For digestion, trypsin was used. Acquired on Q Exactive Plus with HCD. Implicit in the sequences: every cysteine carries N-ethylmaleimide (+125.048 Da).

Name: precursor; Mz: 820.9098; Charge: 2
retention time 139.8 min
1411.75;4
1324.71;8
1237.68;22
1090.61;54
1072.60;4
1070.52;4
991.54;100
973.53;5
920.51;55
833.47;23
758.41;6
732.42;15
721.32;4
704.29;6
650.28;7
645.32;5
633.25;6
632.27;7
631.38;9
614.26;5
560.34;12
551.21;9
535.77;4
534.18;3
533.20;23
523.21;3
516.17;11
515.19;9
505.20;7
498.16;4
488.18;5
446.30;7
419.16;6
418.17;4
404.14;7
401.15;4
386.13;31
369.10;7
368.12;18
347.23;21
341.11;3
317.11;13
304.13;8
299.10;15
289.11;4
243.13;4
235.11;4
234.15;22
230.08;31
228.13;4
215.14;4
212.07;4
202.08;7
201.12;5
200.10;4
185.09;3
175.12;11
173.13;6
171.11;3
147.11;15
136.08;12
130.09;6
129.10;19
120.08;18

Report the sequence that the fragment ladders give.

Precursor m/z 820.9098 at 2+ works out to 1639.805 Da neutral mass.

y series, reading in from the C-terminus, initial value water plus a proton (19.018):
y1 147.11: +128.09 = K
y2 234.15: +87.04 = S
y3 347.23: +113.08 = L/I
y4 446.30: +99.07 = V
y5 560.34: +114.04 = N
y6 631.38: +71.04 = A
y7 732.42: +101.04 = T
y8 833.47: +101.05 = T
y9 920.51: +87.04 = S
y10 991.54: +71.03 = A
y11 1090.61: +99.07 = V
y12 1237.68: +147.07 = F
y13 1324.71: +87.03 = S
y14 1411.75: +87.04 = S
Intact peptide (MH+) less the final y ion: 229.06 = maybe D + N; order not shown

The b-ion series, read from the N-terminus, with a start of 1.007 (one proton):
b2 230.08: +229.07 = maybe D + N; order not shown
b3 317.11: +87.03 = S
b4 404.14: +87.03 = S
b5 551.21: +147.07 = F
b6 650.28: +99.07 = V
b7 721.32: +71.04 = A

Reading, N- to C-terminus: {229.07}SSFVASTTANVLSK (unresolved stretches are given as masses). L = Leu or Ile.

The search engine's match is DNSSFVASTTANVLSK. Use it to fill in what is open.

229.07 Da is DN, whose residues add up to 229.070.
Whole peptide: calculated 1639.805 Da, measured 1639.805.

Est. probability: 99%
Annotation: Imm-F (120.08), y1-H2O (129.10), y1-NH3 (130.09), y1 (147.11), internal-VA (171.11), internal-LS-CO (173.13), internal-LS (201.12), a2 (202.08), b2-H2O (212.07), b2 (230.08), y2 (234.15), internal-SF (235.11), a3 (289.11), b3-H2O (299.10), b3 (317.11), y3 (347.23), b4-H2O (386.13), b4 (404.14), y4 (446.30), a5 (523.21), b5-H2O (533.20), b5-NH3 (534.18), b5 (551.21), y5 (560.34), y6 (631.38), b6-H2O (632.27), b6-NH3 (633.25), b6 (650.28), b7-NH3 (704.29), b7 (721.32), y7 (732.42), y8 (833.47), y9 (920.51), y10-H2O (973.53), y10 (991.54), y11-H2O (1072.60), y11 (1090.61), y12 (1237.68), y13 (1324.71), y14 (1411.75)